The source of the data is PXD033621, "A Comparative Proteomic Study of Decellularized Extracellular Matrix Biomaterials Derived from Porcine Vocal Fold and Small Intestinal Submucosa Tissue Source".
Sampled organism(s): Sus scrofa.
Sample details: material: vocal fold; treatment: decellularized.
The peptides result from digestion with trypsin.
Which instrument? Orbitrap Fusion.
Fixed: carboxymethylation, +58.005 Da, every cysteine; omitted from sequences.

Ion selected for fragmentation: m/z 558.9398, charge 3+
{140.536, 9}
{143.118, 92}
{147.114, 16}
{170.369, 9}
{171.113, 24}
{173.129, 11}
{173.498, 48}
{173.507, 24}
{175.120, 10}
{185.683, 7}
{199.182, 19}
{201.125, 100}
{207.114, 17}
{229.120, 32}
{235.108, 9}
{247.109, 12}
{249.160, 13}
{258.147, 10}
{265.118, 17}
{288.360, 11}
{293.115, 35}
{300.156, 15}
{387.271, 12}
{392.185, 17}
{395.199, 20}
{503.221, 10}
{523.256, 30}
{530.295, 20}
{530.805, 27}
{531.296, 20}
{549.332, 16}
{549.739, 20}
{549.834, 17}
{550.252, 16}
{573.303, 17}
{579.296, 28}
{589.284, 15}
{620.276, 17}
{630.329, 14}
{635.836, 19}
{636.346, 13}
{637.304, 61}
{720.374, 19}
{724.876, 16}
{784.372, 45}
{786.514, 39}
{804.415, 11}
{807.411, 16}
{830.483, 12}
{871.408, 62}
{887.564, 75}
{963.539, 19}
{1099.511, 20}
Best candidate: GLEYLDLSFNQM(ox)TK 99%
Chemical formula: C74H115N17O25S; Calculated monoisotopic mass: 1673.7971 Da; Error: +0.3 ppm; Explained intensity: 38%; Precursor neutral mass: 1673.798 Da
Identified fragments:
{140.536, 9} [?]
{143.118, 92} [a2]
{147.114, 16} [y1]
{170.369, 9} [?]
{171.113, 24} [b2]
{173.129, 11} [?]
{173.498, 48} [?]
{173.507, 24} [?]
{175.120, 10} [?]
{185.683, 7} [?]
{199.182, 19} [?]
{201.125, 100} [?]
{207.114, 17} [?]
{229.120, 32} [?]
{235.108, 9} [?]
{247.109, 12} [?]
{249.160, 13} [?]
{258.147, 10} [?]
{265.118, 17} [?]
{288.360, 11} [?]
{293.115, 35} [?]
{300.156, 15} [b3]
{387.271, 12} [?]
{392.185, 17} [internal YLD]
{395.199, 20} [y3]
{503.221, 10} [?]
{523.256, 30} [y4]
{530.295, 20} [?]
{530.805, 27} [?]
{531.296, 20} [?]
{549.332, 16} [?]
{549.739, 20} [?]
{549.834, 17} [?]
{550.252, 16} [y9^2+]
{573.303, 17} [y5-CH4SO]
{579.296, 28} [?]
{589.284, 15} [?]
{620.276, 17} [y5-NH3]
{630.329, 14} [?]
{635.836, 19} [?]
{636.346, 13} [?]
{637.304, 61} [y5]
{720.374, 19} [y6-CH4SO]
{724.876, 16} [?]
{784.372, 45} [y6]
{786.514, 39} [?]
{804.415, 11} [b7]
{807.411, 16} [?]
{830.483, 12} [?]
{871.408, 62} [y7]
{887.564, 75} [?]
{963.539, 19} [?]
{1099.511, 20} [y9]